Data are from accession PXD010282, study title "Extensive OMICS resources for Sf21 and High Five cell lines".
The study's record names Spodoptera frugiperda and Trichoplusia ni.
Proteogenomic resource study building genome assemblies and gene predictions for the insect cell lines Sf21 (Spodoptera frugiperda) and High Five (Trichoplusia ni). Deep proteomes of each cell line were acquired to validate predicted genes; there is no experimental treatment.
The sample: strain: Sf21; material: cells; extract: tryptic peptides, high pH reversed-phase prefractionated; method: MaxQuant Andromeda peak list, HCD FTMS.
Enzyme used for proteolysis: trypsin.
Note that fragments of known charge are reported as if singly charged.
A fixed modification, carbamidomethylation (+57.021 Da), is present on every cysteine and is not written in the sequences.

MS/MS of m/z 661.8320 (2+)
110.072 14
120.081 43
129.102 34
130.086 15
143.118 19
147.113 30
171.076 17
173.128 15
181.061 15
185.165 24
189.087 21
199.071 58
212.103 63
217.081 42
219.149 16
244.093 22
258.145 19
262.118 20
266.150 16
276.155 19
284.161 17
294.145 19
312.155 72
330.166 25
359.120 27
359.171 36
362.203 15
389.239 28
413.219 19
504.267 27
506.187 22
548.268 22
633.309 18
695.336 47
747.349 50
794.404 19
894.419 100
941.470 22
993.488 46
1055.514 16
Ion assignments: 120.081 F immonium, 129.102 y1-18, 130.086 y1-17, 147.113 y1, 189.087 a2, 199.071 b2-18, 217.081 b2, 244.093 int NE, 258.145 y2-18, 262.118 int FN, 276.155 y2, 312.155 b3-18, 330.166 b3, 359.120 int NED, 389.239 y3, 504.267 y4, 506.187 int FNED, 633.309 y5, 747.349 y6, 894.419 y7, 993.488 y8
Candidate sequences:
1. ESIVFNEDLEK (confidence 0.90)
PTMs: none; Chemical formula: C58H91N13O22; Calculated monoisotopic mass: 1321.6402 Da; Precursor error: +7.0 ppm; Matched intensity: 63%; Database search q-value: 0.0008; Neutral mass: 1321.649 Da; Order not fixed by the main ion series: E1-S2